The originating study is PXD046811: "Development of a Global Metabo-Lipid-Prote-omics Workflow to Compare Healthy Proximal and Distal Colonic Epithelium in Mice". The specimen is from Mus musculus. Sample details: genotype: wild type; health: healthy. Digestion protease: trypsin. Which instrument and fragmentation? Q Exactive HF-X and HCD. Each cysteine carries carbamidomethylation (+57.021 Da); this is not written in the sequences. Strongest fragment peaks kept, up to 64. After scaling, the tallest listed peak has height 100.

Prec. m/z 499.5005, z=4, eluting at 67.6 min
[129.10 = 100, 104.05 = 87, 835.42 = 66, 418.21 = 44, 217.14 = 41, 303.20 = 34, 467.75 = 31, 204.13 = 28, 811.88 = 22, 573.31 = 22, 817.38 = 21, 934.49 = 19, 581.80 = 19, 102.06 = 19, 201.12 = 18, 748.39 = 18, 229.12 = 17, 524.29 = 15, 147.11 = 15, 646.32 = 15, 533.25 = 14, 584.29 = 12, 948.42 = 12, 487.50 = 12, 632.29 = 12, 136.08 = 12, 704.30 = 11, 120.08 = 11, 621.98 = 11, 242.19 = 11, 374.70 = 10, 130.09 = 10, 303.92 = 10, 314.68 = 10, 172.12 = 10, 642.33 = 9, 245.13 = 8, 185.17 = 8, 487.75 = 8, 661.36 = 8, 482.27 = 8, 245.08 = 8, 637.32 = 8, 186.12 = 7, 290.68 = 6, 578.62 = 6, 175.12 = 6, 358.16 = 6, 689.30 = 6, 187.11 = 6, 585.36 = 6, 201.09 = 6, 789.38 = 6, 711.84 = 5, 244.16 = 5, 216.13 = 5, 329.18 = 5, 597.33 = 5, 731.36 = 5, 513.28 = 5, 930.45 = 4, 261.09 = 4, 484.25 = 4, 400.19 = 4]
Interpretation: MLKAEMEDLVSSKDDVGK, very strong
Mods: none | Elemental formula: C83H143N21O31S2 | Monoisotopic mass: 1993.9700 Da | Precursor mass error: +1.4 ppm | Cleavages seen: 15 of 17 | Neutral mass: 1993.973 Da | Order not shown by the fragments: A4-E5, S12-K13
Assignments:
mz,ion
147.11,y1
204.13,y2
303.20,y3
533.25,y5
748.39,y7
374.70,y7 2+
835.42,y8
418.21,y8 2+
934.49,y9
467.75,y9 2+
524.29,y10 2+
581.80,y11 2+
646.32,y12 2+
711.84,y13 2+
811.88,y15 2+
584.29,y16 3+
621.98,y17 3+
245.13,b2
573.31,b5
948.42,b8
789.38,b14 2+
129.10,y1-H2O
130.09,y1-NH3
186.12,y2-H2O
187.11,y2-NH3
731.36,y7-NH3
637.32,y12-H2O 2+
217.14,a2
201.09,internal-AE
201.12,internal-DL-CO
216.13,internal-SK
229.12,internal-DL
242.19,internal-LK
245.08,internal-ED
261.09,internal-EM
329.18,internal-KAE
358.16,internal-EDL
102.06,imm E
104.05,imm M